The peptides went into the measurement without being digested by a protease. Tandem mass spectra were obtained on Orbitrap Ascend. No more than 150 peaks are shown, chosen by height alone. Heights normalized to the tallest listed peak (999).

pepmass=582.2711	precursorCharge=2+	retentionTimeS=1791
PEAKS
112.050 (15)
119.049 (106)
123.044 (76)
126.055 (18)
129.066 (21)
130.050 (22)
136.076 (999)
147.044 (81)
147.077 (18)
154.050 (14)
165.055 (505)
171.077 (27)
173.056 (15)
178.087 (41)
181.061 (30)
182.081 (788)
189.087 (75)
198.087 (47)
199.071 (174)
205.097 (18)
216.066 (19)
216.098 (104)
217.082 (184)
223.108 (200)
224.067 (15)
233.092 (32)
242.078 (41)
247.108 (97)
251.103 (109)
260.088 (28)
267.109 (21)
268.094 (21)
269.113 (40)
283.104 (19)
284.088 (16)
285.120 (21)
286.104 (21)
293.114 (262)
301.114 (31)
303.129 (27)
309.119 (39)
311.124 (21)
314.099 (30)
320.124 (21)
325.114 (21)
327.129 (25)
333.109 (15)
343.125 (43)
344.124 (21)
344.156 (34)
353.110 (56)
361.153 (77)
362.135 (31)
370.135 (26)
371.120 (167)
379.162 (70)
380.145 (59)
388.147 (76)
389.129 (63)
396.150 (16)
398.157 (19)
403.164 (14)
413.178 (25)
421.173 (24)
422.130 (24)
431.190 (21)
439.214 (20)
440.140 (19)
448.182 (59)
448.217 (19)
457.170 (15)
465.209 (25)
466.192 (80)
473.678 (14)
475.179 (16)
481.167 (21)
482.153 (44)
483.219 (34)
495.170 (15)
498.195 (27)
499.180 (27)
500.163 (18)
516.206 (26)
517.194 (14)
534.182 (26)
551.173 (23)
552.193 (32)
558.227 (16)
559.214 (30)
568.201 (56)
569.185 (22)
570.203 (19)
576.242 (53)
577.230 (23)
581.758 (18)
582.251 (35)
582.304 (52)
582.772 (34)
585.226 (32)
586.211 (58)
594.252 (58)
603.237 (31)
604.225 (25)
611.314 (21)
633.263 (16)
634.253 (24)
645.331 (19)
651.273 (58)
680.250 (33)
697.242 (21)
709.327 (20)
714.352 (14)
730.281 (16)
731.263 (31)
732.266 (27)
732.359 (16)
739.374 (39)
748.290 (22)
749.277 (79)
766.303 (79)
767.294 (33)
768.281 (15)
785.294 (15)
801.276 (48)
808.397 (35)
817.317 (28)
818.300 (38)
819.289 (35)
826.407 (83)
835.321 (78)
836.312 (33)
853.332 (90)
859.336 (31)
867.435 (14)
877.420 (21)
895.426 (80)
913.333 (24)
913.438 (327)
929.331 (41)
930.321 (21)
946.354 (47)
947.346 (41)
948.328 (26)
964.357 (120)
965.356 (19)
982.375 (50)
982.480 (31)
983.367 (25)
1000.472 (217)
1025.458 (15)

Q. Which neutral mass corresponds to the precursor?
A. M = (m/z − 1.00728) × 2 = 1162.528 Da.

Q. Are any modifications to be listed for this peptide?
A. None.

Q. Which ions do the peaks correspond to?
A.
182.08 y1
269.11 y2
611.31 y5
739.37 y6
826.41 y7
913.44 y8
1000.47 y9
251.10 b2
709.33 b6
808.40 b7
895.43 b8
448.22 b8^2
233.09 b2-18
320.12 b3-18
877.42 b8-18
439.21 b8-18^2
483.22 b9-17^2
223.11 a2
867.44 a8
285.12 int. SSQ-18
303.13 int. SSQ
136.08 imm(Y)

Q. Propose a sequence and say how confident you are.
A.
#1 YSSSQRVSSY [99%]
Probable co-eluting peptide: YSQSQGDSEY/2 at m/z 582.23, with y2 311.12, b3 379.16, y3 398.16, b4 466.19, y5 570.20, b5 594.25, b6 651.27, b7 766.30, y7 785.29, b8 853.33, b9 982.38